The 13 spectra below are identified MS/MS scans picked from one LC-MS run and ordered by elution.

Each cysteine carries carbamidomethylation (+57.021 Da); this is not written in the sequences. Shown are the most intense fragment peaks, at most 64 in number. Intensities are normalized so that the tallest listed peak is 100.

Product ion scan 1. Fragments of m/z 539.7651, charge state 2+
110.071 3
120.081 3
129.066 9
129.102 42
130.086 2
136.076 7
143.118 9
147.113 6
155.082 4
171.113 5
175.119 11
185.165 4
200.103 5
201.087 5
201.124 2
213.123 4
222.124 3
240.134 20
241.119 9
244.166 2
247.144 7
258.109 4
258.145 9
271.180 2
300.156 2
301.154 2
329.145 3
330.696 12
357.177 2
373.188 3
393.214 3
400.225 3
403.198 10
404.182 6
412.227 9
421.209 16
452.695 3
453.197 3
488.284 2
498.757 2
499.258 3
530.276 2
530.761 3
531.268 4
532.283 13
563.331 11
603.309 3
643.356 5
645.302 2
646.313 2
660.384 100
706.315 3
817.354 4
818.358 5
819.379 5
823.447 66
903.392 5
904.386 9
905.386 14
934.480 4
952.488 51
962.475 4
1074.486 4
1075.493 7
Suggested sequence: QSM[Oxidation]LDAIER, 0.90
Assignments: 175.119 [y1], 400.225 [y3-17], 488.284 [y4], 530.761 [prec-18^2], 603.309 [y5]

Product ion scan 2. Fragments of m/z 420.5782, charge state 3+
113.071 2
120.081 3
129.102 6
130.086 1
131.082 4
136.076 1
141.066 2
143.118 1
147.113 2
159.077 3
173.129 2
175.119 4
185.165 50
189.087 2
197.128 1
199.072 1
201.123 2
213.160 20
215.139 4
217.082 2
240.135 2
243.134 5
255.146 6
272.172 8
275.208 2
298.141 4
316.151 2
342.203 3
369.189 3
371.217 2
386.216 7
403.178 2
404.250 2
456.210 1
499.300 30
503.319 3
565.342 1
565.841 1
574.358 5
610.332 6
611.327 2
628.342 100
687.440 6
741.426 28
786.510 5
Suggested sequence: GTDTVVLAVEKK, 0.90
Assignments: 129.102 [y1-18], 130.086 [y1-17], 131.082 [a2], 141.066 [b2-18], 147.113 [y1], 159.077 [b2], 275.208 [y2], 404.250 [y3], 456.210 [b5-18], 503.319 [y4], 574.358 [y5], 687.440 [y6], 786.510 [y7]
Likely co-fragmented peptide: VLEINPR, 2+, precursor 420.75. Ions: 175.119 [y1], 213.160 [b2], 272.172 [y2], 342.203 [b3], 386.216 [y3], 499.300 [y4], 628.342 [y5], 741.426 [y6]

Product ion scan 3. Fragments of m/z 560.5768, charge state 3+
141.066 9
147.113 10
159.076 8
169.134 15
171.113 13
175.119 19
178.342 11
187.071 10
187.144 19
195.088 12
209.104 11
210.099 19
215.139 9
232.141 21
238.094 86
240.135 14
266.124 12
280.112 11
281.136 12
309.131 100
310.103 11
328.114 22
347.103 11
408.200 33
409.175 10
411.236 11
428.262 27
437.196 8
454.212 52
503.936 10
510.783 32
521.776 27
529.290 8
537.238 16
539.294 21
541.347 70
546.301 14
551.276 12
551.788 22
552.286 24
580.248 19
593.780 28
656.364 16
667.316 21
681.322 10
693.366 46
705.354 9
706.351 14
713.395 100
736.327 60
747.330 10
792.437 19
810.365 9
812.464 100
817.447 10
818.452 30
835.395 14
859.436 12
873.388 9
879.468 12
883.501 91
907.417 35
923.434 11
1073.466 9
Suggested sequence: ADCFIEAHPEYDGR, 0.90
Assignments: 159.076 [a2], 175.119 [y1], 187.071 [b2], 232.141 [y2], 347.103 [b3], 437.196 [y7^2], 537.238 [y9^2], 593.780 [y10^2], 667.316 [y11^2], 736.327 [y6], 747.330 [y12^2], 873.388 [y7], 1073.466 [y9]

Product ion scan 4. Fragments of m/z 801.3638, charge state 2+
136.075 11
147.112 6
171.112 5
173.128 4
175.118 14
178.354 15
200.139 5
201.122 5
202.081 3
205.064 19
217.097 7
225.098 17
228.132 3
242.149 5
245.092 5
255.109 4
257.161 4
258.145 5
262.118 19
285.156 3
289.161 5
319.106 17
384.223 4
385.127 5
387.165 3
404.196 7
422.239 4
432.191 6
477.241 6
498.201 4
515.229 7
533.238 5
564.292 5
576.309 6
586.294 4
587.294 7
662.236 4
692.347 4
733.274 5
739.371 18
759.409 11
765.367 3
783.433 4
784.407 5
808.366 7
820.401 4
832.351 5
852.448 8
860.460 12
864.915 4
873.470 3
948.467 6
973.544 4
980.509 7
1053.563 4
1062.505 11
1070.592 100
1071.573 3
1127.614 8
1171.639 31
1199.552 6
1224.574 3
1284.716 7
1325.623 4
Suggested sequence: SHCNYAVNSFFQK, 0.90
Assignments: 136.075 [immonium Y], 147.112 [y1], 225.098 [b2], 257.161 [y2-18], 258.145 [y2-17], 385.127 [b3], 422.239 [y3], 662.236 [b5], 733.274 [b6], 832.351 [b7]
Likely co-fragmented peptide: M[Oxidation]GNITPLTGTQGQIR, 2+, precursor 801.92. Ions: 175.118 [y1], 205.064 [b2], 319.106 [b3], 432.191 [b4], 533.238 [b5], 759.409 [y7], 860.460 [y8], 973.544 [y9], 1070.592 [y10], 1171.639 [y11]

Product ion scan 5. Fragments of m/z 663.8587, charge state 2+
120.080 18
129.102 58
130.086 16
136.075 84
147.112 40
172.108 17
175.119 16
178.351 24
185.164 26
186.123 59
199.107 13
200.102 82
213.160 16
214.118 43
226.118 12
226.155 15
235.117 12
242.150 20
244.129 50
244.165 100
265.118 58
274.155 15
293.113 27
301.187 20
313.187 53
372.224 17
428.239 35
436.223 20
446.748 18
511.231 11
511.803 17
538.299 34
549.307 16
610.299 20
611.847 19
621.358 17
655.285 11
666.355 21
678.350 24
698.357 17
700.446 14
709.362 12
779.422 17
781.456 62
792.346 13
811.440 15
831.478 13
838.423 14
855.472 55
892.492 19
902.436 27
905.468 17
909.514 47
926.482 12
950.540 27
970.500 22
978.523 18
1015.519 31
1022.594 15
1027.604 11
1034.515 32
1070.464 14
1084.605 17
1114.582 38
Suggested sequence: SGVIDPHFEVVK, 0.90
Assignments: 120.080 [immonium F], 129.102 [y1-18], 130.086 [y1-17], 147.112 [y1], 226.118 [b3-18], 244.129 [b3], 428.239 [y7^2], 621.358 [y5], 855.472 [y7], 970.500 [y8]
Likely co-fragmented peptide: NVVIEQSWGAPK, 2+, precursor 664.35. Ions: 214.118 [b2], 244.165 [y2], 313.187 [b3], 372.224 [y4], 902.436 [y8], 1015.519 [y9], 1114.582 [y10]

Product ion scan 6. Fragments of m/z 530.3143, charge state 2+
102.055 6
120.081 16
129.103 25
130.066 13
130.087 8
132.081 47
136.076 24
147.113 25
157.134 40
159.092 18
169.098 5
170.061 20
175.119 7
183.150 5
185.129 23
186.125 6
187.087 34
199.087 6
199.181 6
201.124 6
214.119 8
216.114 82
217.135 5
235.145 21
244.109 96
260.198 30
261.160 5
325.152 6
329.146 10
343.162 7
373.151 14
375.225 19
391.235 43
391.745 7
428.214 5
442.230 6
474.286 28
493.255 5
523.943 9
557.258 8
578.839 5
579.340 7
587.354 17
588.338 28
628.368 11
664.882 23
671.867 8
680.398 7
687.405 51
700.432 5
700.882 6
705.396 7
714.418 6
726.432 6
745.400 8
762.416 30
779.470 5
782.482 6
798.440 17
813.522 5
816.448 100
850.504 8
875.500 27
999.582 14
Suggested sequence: AIIGNSIPFK, 0.99
Assignments: 120.081 [immonium F], 129.103 [y1-18], 130.087 [y1-17], 147.113 [y1], 157.134 [a2], 185.129 [b2], 391.235 [y3], 705.396 [y6], 762.416 [y7], 875.500 [y8]
Likely co-fragmented peptide: GWEVNVDLK, 2+, precursor 530.28. Ions: 244.109 [b2], 260.198 [y2], 373.151 [b3], 375.225 [y3], 588.338 [y5], 687.405 [y6], 816.448 [y7]

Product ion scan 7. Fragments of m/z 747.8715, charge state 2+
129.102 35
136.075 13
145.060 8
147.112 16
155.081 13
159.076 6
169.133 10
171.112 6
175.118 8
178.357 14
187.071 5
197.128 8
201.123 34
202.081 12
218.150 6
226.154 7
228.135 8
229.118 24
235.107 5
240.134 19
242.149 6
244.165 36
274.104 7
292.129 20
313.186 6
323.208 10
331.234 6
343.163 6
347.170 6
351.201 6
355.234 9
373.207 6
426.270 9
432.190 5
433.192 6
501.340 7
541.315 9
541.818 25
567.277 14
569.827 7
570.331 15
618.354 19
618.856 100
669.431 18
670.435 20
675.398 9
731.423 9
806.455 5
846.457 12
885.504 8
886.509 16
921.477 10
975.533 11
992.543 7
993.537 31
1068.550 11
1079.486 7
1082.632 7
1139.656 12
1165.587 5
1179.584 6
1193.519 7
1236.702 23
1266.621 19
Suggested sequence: IDSADDFTLQLEK, 0.90
Assignments: 129.102 [y1-18], 147.112 [y1], 201.123 [a2], 229.118 [b2], 731.423 [y6], 1179.584 [y10], 1266.621 [y11]

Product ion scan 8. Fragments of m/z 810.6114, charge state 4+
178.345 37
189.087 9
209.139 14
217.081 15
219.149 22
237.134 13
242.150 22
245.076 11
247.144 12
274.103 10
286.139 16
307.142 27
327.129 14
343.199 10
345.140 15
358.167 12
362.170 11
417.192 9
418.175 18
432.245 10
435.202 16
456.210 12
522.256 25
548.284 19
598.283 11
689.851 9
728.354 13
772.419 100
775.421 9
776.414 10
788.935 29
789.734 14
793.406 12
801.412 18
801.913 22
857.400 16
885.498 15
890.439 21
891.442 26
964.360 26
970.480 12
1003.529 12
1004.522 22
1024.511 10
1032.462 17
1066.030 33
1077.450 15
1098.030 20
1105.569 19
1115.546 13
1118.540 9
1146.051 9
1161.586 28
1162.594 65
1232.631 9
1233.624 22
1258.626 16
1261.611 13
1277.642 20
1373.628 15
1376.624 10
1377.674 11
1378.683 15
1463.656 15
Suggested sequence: AGACSTCAGQIVSGNVDQSDGSFLEDSHLEK, 0.90
Assignments: 728.354 [y6], 857.400 [y7], 964.360 [b10], 970.480 [y8], 1032.462 [y19^2], 1077.450 [b11], 1261.611 [y11], 1376.624 [y12], 1463.656 [y13]

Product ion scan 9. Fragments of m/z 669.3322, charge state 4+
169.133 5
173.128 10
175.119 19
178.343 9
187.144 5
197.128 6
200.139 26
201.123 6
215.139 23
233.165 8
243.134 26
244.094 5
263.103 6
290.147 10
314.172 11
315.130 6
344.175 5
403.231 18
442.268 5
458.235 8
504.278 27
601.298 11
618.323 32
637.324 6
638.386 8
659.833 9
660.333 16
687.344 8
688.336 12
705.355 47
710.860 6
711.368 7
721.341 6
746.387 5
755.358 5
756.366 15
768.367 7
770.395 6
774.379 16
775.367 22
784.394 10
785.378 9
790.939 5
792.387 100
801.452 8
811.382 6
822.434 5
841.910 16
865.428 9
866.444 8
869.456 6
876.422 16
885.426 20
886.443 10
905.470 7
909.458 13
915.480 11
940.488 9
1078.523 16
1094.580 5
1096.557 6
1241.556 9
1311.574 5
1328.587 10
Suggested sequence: IEAKPVYNKDDFFDSLSSNTIDR, 0.99
Assignments: 169.133 [PV-28 internal], 173.128 [SL-28 internal], 175.119 [y1], 197.128 [PV internal], 200.139 [AK internal], 201.123 [SL internal], 215.139 [a2], 243.134 [b2], 263.103 [DF internal], 290.147 [y2], 314.172 [b3], 344.175 [y6-18^2], 403.231 [y3], 442.268 [b4], 504.278 [y4], 601.298 [y5-17], 618.323 [y5], 637.324 [b11^2], 638.386 [b6], 687.344 [y6-18], 705.355 [y6], 710.860 [b12^2], 711.368 [b12^2 M+1], 774.379 [y7-18], 775.367 [y7-17], 784.394 [b13^2], 792.387 [y7], 801.452 [b7], 841.910 [b14^2], 876.422 [b15-18^2], 885.426 [b15^2], 905.470 [y8]

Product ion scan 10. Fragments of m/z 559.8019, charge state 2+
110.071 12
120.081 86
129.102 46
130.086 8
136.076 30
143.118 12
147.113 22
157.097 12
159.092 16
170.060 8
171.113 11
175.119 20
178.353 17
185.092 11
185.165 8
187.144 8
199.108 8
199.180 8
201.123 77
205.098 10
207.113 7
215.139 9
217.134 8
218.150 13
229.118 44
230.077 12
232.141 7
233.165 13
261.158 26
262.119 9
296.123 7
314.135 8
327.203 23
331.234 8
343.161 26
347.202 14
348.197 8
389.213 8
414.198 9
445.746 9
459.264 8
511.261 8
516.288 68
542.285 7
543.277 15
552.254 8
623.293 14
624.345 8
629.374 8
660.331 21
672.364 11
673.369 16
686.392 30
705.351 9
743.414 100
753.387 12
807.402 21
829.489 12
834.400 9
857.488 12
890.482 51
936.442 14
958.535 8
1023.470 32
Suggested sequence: DLFGGIGQVGR, 0.99
Assignments: 120.081 [immonium F], 129.102 [VG-28 internal], 143.118 [GI-28 internal], 157.097 [VG internal], 171.113 [GI internal], 175.119 [y1], 201.123 [a2], 205.098 [FG internal], 229.118 [b2], 232.141 [y2], 233.165 [LF-28 internal], 261.158 [LF internal], 262.119 [FGG internal], 445.746 [y9^2], 459.264 [y4], 516.288 [y5], 629.374 [y6], 660.331 [b7], 686.392 [y7], 743.414 [y8], 890.482 [y9]

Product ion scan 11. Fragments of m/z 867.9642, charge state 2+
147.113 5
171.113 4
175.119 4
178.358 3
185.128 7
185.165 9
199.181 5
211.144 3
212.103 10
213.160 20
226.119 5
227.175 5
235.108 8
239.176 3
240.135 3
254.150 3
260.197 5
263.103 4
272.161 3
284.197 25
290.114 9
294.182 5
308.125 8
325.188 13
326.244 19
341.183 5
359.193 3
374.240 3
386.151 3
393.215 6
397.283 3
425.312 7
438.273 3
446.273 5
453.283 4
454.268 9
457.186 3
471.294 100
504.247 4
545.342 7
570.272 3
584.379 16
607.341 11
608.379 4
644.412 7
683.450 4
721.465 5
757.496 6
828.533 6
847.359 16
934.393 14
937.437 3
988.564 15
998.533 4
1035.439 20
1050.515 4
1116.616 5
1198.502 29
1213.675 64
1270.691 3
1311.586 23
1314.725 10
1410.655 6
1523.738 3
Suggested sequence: YSGLTPQCAIVVATVR, 0.99
Assignments: 175.119 [y1], 254.150 [GLT-18 internal], 272.161 [GLT internal], 284.197 [AIV internal], 290.114 [b3-18], 308.125 [b3], 359.193 [SGLT internal], 386.151 [PQC internal], 446.273 [y4], 457.186 [PQCA internal], 504.247 [b5-18], 545.342 [y5], 570.272 [PQCAI internal], 607.341 [y11^2], 644.412 [y6], 757.496 [y7], 828.533 [y8], 988.564 [y9], 1116.616 [y10], 1213.675 [y11], 1314.725 [y12]

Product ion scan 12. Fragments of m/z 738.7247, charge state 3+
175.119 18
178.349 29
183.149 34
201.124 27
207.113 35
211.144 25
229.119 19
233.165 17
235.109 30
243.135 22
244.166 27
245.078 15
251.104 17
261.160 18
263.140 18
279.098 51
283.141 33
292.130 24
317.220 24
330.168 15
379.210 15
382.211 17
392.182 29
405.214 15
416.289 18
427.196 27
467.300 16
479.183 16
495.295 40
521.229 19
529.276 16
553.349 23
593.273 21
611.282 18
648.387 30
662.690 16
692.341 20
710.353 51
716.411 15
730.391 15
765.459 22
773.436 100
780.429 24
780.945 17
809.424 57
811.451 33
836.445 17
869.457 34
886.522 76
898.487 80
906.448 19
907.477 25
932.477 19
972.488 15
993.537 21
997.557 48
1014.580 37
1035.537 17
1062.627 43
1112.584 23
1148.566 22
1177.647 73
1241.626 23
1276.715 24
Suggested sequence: IDPGQGSPSVVYQLGYHVGLK, 0.99
Assignments: 201.124 [a2], 229.119 [b2], 283.141 [PGQ internal], 317.220 [y3], 405.214 [YQL internal], 416.289 [y4], 427.196 [PGQGS internal], 553.349 [y5], 662.690 [y19^3], 716.411 [y6], 773.436 [y7], 780.429 [y14^2], 886.522 [y8], 907.477 [y17-18^2], 993.537 [y19^2], 997.557 [y9-17], 1014.580 [y9], 1177.647 [y10], 1276.715 [y11]
Likely co-fragmented peptide: YAEDVSYGVIFGR, 2+, precursor 738.36. Ions: 175.119 [y1], 235.109 [b2], 379.210 [y3], 479.183 [b4], 648.387 [y6], 811.451 [y7], 898.487 [y8], 1112.584 [y10], 1241.626 [y11]

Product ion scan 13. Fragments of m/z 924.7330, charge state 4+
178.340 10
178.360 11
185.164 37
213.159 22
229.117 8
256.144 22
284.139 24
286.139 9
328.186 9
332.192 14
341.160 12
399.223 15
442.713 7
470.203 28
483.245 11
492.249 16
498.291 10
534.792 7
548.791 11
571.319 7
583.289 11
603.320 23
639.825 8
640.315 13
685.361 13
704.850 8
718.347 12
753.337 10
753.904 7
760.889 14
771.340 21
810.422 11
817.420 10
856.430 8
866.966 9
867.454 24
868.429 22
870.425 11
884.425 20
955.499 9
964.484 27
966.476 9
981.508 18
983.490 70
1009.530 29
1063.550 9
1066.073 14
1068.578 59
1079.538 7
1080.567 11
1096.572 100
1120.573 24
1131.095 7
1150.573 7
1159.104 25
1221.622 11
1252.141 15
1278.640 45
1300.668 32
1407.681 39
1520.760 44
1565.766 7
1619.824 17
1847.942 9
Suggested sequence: IVSDRNPSNLPWGELGIDLVIEGTGVFVDRDGAGK, 0.99
Assignments: 185.164 [a2], 213.159 [b2], 229.117 [ID internal], 256.144 [PW-28 internal], 284.139 [PW internal], 286.139 [GID internal], 328.186 [DLV internal], 332.192 [y4], 341.160 [PWG internal], 399.223 [LGID internal], 470.203 [PWGE internal], 483.245 [b9-18^2], 492.249 [b9^2], 548.791 [b10^2], 571.319 [b5], 583.289 [PWGEL internal], 603.320 [y6], 639.825 [y13^2], 685.361 [b6], 718.347 [y7], 760.889 [y15^2], 810.422 [y16^2], 817.420 [y8], 866.966 [y17^2], 867.454 [y25^3], 955.499 [a9], 964.484 [y9], 983.490 [b9], 1009.530 [y20^2], 1063.550 [y10], 1066.073 [y21^2], 1068.578 [a10], 1079.538 [b10-17], 1096.572 [b10], 1120.573 [y11], 1159.104 [y23^2], 1221.622 [y12], 1252.141 [y24^2], 1278.640 [y13], 1300.668 [y25^2], 1407.681 [y14], 1520.760 [y15], 1565.766 [b14], 1619.824 [y16], 1847.942 [y18]

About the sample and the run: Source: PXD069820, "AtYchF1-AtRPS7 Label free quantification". Species of origin: Arabidopsis thaliana. Experimental condition: material: whole seedlings; time: 11 days old. Digestion enzyme: trypsin. Spectra from Orbitrap Fusion Lumos, fragmentation method HCD.